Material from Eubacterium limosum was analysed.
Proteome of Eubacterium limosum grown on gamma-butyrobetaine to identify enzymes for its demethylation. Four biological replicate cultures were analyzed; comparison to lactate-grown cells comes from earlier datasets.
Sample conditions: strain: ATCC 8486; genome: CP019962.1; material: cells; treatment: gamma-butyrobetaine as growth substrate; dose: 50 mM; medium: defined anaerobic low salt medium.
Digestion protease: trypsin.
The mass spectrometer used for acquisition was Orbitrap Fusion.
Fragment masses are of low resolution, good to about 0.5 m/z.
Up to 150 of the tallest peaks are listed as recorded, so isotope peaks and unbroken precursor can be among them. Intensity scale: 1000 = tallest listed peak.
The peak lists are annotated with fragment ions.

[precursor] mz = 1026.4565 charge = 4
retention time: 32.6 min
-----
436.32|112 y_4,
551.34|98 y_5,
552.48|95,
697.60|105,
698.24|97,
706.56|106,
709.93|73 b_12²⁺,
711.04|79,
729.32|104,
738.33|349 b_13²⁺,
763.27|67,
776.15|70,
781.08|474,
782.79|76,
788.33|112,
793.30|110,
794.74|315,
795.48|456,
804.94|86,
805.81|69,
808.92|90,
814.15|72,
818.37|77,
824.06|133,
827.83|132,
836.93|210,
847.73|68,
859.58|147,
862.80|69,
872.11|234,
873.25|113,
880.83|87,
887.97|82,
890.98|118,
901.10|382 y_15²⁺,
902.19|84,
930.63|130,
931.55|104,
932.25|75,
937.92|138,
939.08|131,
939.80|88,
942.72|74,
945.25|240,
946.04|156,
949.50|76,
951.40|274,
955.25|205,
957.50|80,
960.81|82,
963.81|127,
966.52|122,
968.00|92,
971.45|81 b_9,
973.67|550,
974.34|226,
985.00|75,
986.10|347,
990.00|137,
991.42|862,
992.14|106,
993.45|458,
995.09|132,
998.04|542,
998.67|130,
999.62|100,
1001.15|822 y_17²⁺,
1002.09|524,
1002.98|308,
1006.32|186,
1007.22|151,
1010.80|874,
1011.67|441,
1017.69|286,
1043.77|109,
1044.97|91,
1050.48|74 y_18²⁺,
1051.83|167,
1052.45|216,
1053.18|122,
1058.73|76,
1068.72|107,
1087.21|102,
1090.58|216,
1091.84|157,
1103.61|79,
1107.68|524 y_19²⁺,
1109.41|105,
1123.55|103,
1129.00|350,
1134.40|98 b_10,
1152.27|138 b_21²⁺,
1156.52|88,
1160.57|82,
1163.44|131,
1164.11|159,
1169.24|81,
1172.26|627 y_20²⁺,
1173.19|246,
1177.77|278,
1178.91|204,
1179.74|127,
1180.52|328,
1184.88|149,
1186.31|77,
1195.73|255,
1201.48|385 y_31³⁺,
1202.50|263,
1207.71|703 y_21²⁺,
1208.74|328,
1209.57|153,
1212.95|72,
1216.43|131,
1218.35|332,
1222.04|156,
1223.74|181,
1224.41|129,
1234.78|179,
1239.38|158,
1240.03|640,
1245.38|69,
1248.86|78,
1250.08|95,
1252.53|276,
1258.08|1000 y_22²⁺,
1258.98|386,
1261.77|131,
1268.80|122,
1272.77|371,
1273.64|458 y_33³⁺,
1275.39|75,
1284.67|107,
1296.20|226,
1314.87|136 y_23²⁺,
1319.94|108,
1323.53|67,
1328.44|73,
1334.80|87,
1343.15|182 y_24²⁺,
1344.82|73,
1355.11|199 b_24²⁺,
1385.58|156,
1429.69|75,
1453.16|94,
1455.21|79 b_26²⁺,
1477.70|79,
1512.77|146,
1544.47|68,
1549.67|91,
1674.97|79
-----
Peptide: DGLTDAFNHYHM[+15.9949]GITAENVAEQYDVTREDQDDFAAK
Certainty: secure
Lower-ranked matches: nothing close
Modifications: oxidation on M12; Elemental formula: C175H256N48O65S; Calculated mass: 4101.7923 Da; Backbone bonds with an ion: 17 of 35; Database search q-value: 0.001; Taxon: Eubacterium limosum; Measured neutral mass: 4101.797 Da